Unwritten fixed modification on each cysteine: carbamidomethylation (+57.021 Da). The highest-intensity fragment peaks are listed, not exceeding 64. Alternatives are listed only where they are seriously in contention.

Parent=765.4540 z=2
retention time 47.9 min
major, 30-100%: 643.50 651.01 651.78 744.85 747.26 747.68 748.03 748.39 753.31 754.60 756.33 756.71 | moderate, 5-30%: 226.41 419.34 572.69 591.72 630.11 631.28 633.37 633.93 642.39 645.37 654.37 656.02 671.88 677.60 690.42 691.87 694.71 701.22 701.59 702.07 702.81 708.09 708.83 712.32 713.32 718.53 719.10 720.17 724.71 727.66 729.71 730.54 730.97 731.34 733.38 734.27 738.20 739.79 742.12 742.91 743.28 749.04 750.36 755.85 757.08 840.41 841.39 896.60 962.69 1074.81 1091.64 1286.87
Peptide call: KPTEIATVGLLYPK (0.90)
Chemical formula: C72H120N16O20; Theoretical neutral mass: 1528.8865 Da; Precursor error: +4.6 ppm; Explained intensity: 15%; Cleavages seen: 5 of 13; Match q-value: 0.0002; Neutral mass: 1528.893 Da
Peak annotations:
mz,ion
633.37,y5
690.42,y6
701.59,y13++
756.71,precursor-H2O++
840.41,b8
841.39,b8 isotope
1074.81,y10
1286.87,b12

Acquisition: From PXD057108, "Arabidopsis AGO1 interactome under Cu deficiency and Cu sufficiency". Source organism: Arabidopsis thaliana. Sample conditions: strain: Col-0; material: seedlings; time: 12 days growth; extract: Strep-Tactin affinity purification of TST-AGO1 complexes. For digestion, trypsin was used. Data were collected with CID fragmentation on Orbitrap Fusion. Fragment tolerance: 0.5 m/z.